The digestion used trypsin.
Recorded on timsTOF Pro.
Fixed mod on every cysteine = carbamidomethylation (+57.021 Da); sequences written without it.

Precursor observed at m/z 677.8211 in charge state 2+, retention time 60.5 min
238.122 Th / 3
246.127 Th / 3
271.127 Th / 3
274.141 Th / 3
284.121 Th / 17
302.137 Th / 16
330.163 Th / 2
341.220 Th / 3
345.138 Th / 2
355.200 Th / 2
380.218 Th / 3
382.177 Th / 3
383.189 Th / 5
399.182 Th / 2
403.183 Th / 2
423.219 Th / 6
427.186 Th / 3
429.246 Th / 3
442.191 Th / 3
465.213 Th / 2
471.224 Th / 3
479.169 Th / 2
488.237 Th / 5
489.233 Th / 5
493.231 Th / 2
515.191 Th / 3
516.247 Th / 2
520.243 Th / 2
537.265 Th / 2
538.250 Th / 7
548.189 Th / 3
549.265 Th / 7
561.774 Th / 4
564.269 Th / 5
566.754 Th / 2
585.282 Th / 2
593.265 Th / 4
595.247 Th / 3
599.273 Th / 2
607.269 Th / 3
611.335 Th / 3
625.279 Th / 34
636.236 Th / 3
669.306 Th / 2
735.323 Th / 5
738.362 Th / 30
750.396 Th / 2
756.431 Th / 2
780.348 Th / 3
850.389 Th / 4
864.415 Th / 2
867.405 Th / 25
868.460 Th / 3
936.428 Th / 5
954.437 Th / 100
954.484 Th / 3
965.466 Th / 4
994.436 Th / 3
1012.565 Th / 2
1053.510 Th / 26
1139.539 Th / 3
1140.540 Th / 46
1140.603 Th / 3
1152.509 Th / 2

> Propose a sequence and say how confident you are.
DVSVSEISDFEK
Probability: 0.99

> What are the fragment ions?
274.141 is a3, 284.121 is b3-H2O, 302.137 is b3, 330.163 is internal-SEI, 383.189 is b4-H2O, 403.183 is internal-SVSE, 423.219 is y3, 488.237 is b5, 520.243 is y4-H2O, 538.250 is y4, 561.774 is y10-H2O²⁺, 599.273 is b6-H2O, 607.269 is y5-H2O, 625.279 is y5, 669.306 is precursor-NH3²⁺, 738.362 is y6, 850.389 is y7-NH3, 867.405 is y7, 936.428 is y8-H2O, 954.437 is y8, 1053.510 is y9, 1140.540 is y10

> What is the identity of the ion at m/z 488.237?
The ion b5 gives the peak at m/z 488.237; it corresponds to the first 5 residues (DVSVS), charge 1+.

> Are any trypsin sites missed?
It has none.